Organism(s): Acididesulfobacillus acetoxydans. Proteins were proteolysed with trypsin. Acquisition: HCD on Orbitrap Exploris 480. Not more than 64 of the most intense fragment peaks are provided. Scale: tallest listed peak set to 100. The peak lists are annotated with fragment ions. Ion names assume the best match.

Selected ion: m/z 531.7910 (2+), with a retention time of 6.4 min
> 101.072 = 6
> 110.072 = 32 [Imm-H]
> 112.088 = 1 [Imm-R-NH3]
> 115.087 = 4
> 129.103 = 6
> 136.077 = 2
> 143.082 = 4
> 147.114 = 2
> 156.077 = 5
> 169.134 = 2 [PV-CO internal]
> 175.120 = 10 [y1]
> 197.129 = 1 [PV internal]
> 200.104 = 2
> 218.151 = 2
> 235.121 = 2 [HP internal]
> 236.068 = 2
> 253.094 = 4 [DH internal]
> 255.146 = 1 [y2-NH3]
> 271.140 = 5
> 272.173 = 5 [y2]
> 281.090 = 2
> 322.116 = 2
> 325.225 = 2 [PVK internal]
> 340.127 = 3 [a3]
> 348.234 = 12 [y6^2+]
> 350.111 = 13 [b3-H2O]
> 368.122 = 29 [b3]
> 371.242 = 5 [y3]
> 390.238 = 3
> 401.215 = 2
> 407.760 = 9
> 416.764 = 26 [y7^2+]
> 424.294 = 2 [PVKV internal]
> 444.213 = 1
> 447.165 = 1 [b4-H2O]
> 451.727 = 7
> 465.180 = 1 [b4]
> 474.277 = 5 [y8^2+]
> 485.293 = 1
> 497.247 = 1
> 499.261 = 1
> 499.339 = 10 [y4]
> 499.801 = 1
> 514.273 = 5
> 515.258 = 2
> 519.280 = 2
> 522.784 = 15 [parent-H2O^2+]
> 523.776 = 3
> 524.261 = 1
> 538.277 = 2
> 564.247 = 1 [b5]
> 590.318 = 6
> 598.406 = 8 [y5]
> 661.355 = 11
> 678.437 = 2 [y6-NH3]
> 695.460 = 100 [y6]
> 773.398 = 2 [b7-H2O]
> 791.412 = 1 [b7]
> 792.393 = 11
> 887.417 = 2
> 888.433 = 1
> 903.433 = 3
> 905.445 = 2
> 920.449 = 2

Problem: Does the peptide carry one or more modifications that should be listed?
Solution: No reportable modification.

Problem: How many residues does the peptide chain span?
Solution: Its length is 9 residues.

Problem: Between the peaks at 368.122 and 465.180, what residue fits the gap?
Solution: Gap 97.058: proline (P), residue mass 97.053.

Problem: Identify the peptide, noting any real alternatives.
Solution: DDHPVKVPR - 99%

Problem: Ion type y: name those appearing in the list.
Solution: y1, y2, y3, y4, y5, y6, y7 and y8.

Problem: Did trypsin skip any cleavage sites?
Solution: The number of missed sites is 1: after K6.